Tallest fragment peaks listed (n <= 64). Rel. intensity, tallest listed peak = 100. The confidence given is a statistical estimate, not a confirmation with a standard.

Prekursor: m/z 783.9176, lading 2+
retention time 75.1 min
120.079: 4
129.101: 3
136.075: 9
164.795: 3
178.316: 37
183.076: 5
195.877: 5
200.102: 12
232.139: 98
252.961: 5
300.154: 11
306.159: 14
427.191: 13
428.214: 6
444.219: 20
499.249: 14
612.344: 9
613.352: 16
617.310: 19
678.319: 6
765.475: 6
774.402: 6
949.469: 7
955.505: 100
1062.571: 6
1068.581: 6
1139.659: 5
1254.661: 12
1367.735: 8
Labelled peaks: y8 (955.51), y5 (617.31), y2 (306.16), b5 (499.25), y11 (1254.66), b2 (200.10), int IDA (300.15), b6 (612.34), y12 (1367.74), b4 (428.21), y9 (1068.58), b2-NH3 (183.08)
Best hit: AQIDALPQIPVDMR
Estimated confidence: 99%
Mods: none | Molecular formula: C68H115N19O21S | Mass error: -1.9 ppm | Explained intensity: 46% | Bonds covered: 7 of 13 | Measured neutral mass: 1565.821 Da

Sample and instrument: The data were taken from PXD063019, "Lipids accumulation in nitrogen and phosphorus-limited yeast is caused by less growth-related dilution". Species listed for the study: Yarrowia lipolytica and Rhodotorula toruloides. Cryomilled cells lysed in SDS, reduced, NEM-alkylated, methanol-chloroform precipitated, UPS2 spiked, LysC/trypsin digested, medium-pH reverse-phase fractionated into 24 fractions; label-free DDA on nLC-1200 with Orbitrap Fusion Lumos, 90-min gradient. The sample: strain: IFO0880; material: cells; method: label-free data-dependent acquisition, Orbitrap Fusion Lumos. Protein cleavage by trypsin. How were the ions fragmented? By HCD.